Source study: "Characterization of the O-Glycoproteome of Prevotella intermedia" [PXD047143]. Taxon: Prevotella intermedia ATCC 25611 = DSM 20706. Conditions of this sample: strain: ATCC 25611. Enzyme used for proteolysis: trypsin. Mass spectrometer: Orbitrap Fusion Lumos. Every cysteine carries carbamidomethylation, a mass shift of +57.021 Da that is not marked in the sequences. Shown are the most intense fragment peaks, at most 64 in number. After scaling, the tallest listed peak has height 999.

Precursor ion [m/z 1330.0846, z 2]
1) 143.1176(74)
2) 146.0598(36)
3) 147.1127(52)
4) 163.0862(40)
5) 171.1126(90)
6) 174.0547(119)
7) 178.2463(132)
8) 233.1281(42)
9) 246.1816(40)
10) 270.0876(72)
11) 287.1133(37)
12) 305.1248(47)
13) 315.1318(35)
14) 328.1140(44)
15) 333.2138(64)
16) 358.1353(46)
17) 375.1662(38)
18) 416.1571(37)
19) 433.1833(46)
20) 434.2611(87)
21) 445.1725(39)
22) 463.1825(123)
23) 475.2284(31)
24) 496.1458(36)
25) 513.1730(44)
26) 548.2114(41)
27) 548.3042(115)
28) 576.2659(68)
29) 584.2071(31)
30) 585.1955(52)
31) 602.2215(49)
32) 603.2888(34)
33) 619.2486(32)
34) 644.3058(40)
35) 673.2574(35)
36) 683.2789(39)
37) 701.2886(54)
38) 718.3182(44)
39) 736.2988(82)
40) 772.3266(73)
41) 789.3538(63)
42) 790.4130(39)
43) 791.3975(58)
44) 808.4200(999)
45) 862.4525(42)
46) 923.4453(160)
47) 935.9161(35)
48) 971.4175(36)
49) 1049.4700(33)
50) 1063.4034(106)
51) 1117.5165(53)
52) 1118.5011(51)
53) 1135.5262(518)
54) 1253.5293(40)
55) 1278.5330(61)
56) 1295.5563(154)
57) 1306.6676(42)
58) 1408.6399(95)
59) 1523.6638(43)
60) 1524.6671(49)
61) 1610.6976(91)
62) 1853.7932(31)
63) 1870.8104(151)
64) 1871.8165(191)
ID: AVW[Trp->Kynurenin]NQDAPYSDLCPDDPYNTSVK
Conf.: probable
Modified residues: oxidation to kynurenine on W3
Calculated monoisotopic mass: 2658.1544 Da
Precursor error: +0.1 ppm
Share of listed intensity explained: 78%
Observed mass: 2658.155 Da
Peak annotations: [(143.1176, "a2"), (147.1127, "y1"), (171.1126, "b2"), (246.1816, "y2"), (305.1248, "internal W[Trp->Kynurenin]N"), (315.1318, "internal QDA"), (328.1140, "internal PDD"), (333.2138, "y3"), (358.1353, "internal NQD"), (375.1662, "internal PYN"), (433.1833, "internal W[Trp->Kynurenin]NQ"), (434.2611, "y4"), (463.1825, "internal PYSD"), (475.2284, "b4"), (548.2114, "internal W[Trp->Kynurenin]NQD"), (548.3042, "y5"), (576.2659, "internal PYSDL"), (603.2888, "b5"), (701.2886, "b6-NH3"), (718.3182, "b6"), (736.2988, "internal PYSDLC"), (772.3266, "b7-NH3"), (789.3538, "b7"), (790.4130, "y7-H2O"), (791.3975, "y7-NH3"), (808.4200, "y7"), (923.4453, "y8"), (935.9161, "y16 2+"), (1049.4700, "b9"), (1117.5165, "y10-H2O"), (1118.5011, "b10-H2O"), (1135.5262, "y10"), (1278.5330, "y11-NH3"), (1295.5563, "y11"), (1408.6399, "y12"), (1523.6638, "y13"), (1524.6671, "y13 M+1"), (1610.6976, "y14"), (1853.7932, "y16-NH3"), (1870.8104, "y16"), (1871.8165, "y16 M+1")]